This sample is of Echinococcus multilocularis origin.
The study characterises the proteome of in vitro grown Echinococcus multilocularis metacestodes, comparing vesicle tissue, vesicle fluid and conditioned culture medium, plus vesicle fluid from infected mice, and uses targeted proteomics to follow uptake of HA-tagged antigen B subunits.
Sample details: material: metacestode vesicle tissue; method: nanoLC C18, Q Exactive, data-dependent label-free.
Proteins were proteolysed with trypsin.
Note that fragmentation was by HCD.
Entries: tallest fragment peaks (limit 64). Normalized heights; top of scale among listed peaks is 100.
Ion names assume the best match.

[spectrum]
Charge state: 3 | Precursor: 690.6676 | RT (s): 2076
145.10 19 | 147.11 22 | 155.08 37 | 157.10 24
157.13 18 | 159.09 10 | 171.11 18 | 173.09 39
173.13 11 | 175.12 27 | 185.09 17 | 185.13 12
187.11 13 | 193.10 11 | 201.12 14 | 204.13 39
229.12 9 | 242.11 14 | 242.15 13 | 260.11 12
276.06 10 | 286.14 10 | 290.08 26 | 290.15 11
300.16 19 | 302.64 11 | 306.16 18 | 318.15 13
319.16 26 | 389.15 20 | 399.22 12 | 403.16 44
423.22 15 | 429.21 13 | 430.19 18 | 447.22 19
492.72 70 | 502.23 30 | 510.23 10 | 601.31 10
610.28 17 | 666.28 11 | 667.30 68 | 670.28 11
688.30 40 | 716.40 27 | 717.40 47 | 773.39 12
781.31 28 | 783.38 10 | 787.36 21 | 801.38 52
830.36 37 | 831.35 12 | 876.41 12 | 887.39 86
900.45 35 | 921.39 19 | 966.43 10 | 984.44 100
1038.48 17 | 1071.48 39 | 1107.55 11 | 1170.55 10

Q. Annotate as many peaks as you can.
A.
  147.11 y1
  204.13 y2
  319.16 y3
  447.22 y4
  610.28 y5
  667.30 y6
  830.36 y7
  887.39 y8
  984.44 y9
  492.72 y9(2+)
  1071.48 y10
  1170.55 y11
  171.11 b2
  300.16 b3
  399.22 b4
  688.30 b6
  801.38 b7
  900.45 b8
  187.11 y2-NH3
  429.21 y4-H2O
  430.19 y4-NH3
  966.43 y9-H2O
  670.28 b6-H2O
  783.38 b7-H2O
  773.39 a7
  155.08 internal PG
  157.10 internal SP-CO
  185.09 internal SP
  201.12 internal EV-CO
  229.12 internal EV
  242.11 internal SPG
  260.11 internal VC[Carbamidomethyl]
  286.14 internal GEV
  290.08 internal C[Carbamidomethyl]E
  318.15 internal PGY
  389.15 internal EVC[Carbamidomethyl]
  403.16 internal C[Carbamidomethyl]EL
  502.23 internal VC[Carbamidomethyl]EL

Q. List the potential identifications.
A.
#1 LGEVC[Carbamidomethyl]ELVVSPGYGYQDGK (prob. 99%)

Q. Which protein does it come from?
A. peptidylprolyl isomerase (EmuJ_001186200, A0A068XYL6), residues 91 to 109.

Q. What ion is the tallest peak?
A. The peak at m/z 984.44 is assigned to y9, which represents the last 9 residues (PGYGYQDGK), charge 1+.